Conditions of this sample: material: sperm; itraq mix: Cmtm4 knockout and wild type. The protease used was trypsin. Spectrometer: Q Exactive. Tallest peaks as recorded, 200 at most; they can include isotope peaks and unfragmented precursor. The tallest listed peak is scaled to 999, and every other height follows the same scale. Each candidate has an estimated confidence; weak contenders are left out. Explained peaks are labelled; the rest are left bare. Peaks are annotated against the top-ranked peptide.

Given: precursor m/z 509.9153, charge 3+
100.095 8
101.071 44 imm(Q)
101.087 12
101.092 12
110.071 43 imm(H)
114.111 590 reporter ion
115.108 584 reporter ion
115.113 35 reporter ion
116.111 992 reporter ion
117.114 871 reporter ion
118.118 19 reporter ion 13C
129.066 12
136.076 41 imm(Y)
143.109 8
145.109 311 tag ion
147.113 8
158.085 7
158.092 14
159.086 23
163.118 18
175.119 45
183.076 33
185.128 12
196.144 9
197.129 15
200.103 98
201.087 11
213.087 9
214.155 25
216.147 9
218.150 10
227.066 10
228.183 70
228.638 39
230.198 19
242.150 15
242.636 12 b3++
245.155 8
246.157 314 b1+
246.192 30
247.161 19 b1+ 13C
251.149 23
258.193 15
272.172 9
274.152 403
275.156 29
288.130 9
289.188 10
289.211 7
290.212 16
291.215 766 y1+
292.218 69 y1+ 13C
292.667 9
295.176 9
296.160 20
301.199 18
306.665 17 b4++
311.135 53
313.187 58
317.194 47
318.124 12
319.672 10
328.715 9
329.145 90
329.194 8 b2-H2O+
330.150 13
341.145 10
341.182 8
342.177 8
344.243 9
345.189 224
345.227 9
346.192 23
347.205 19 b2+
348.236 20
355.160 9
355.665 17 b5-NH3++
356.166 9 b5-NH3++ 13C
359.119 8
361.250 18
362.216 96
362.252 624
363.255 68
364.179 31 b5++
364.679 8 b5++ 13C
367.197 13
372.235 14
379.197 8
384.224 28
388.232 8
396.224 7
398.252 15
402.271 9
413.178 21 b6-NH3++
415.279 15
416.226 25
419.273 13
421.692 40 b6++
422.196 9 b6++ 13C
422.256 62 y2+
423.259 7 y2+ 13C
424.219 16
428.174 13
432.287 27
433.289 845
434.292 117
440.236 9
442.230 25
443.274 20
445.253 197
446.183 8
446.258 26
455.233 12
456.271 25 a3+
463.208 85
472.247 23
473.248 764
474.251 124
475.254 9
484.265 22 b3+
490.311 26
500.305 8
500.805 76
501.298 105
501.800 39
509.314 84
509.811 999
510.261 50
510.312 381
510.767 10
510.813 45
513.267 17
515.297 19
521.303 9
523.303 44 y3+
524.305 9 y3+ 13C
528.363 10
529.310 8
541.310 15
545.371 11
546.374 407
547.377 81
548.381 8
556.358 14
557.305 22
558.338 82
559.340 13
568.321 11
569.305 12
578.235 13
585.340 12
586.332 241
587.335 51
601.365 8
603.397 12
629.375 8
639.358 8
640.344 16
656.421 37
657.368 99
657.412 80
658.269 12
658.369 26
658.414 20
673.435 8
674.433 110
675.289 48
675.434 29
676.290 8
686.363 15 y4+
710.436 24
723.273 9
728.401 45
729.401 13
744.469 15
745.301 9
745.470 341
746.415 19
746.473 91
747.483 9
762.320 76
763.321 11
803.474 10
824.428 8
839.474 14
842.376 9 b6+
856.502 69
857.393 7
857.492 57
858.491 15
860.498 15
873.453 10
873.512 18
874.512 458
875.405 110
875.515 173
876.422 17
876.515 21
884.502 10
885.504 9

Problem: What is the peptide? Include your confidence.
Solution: [iTRAQ4plex]-TTHQDDYTMK[iTRAQ4plex]
Reliability: almost certain, 99%

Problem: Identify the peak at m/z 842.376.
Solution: The identity of the m/z 842.376 peak is b6+: the first 6 residues (TTHQDD), charge 1+.

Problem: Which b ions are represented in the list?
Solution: b1, b2, b3, b4, b5 and b6.

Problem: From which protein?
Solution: Stabilizer of axonemal microtubules 1 (Saxo1, B1AXP3), residues 173 to 182.